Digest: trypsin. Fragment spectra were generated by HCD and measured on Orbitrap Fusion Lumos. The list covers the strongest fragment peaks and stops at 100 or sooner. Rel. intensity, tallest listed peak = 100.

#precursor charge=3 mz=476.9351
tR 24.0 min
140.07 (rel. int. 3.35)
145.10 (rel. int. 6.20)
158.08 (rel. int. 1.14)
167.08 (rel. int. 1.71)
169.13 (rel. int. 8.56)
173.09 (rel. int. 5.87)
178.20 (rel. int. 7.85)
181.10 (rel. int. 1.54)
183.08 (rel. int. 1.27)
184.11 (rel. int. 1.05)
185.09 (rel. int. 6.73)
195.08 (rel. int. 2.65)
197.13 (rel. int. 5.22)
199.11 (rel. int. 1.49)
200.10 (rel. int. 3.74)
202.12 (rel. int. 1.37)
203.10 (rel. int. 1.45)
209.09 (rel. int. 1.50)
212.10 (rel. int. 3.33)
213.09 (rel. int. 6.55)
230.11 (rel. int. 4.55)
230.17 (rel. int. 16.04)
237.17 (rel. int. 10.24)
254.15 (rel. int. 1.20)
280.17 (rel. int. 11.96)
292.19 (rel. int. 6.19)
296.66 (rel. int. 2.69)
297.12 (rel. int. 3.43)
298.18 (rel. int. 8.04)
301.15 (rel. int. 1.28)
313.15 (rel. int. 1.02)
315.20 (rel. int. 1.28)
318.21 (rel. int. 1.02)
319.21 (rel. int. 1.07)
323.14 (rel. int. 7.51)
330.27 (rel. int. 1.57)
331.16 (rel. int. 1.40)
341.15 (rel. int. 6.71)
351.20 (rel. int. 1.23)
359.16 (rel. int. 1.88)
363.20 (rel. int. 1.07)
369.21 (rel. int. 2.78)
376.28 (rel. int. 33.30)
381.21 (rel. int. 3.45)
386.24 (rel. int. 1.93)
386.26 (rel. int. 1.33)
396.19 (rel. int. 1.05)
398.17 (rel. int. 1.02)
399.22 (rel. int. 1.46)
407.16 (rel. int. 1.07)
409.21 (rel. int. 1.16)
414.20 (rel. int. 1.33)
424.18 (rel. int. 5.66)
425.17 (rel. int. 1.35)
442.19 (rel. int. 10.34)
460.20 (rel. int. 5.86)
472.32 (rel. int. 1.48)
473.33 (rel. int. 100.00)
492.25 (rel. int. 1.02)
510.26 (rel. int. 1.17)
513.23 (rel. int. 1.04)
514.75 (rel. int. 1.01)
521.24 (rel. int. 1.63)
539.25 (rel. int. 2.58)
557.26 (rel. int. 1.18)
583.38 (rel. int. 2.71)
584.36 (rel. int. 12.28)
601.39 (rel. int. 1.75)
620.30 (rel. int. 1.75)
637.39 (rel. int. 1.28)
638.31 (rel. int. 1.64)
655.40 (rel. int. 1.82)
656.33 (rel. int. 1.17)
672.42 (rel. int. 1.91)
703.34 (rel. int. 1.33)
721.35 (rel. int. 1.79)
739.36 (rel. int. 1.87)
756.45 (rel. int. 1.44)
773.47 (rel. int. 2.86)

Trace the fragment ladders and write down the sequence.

Since the precursor at m/z 476.9351 has charge 3+, its neutral mass is 1427.783 Da.

y ladder (C-terminus first), start = water + proton (19.018):
y1 376.28: +357.26 = K(+229.16)
y2 473.33: +97.05 = P
y3 601.39: +128.06 = Q
y4 672.42: +71.03 = A
y5 773.47: +101.05 = T
Difference between MH+ and the last y ion: 655.32 = an unassigned stretch

Series: b; read from: N-terminus; start: a proton (1.007):
b? 359.16: +358.15 = an unassigned stretch
b? 460.20: +101.04 = T
b? 557.26: +97.06 = P
b? 656.33: +99.07 = V

Partial sequence: [gap 358.15]TPVTAQPK[+229.1629].

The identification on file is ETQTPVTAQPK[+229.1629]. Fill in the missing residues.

- ETQ: calculated 358.149, observed 358.15
The whole peptide comes to 1427.782 Da, against 1427.783 measured.

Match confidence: 99%
Matched peaks:
| m/z | ion |
|---|---|
| 376.28 | y1 |
| 473.33 | y2 |
| 237.17 | y2^2 |
| 601.39 | y3 |
| 672.42 | y4 |
| 773.47 | y5 |
| 359.16 | b3 |
| 460.20 | b4 |
| 557.26 | b5 |
| 656.33 | b6 |
| 583.38 | y3-18 |
| 584.36 | y3-17 |
| 655.40 | y4-17 |
| 756.45 | y5-17 |
| 213.09 | b2-18 |
| 341.15 | b3-18 |
| 442.19 | b4-18 |
| 539.25 | b5-18 |
| 638.31 | b6-18 |
| 739.36 | b7-18 |
| 203.10 | a2 |
| 331.16 | a3 |
| 145.10 | int TA-28 |
| 169.13 | int PV-28 |
| 173.09 | int TA |
| 181.10 | int TP-18 |
| 197.13 | int PV |
| 199.11 | int TP |
| 200.10 | int AQ |
| 202.12 | int TQ-28 |
| 212.10 | int TQ-18 |
| 230.11 | int TQ |
| 280.17 | int TPV-18 |
| 298.18 | int TPV |
| 301.15 | int TAQ |
| 369.21 | int PVTA |
| 399.22 | int TPVT |
| 230.17 | whole tag |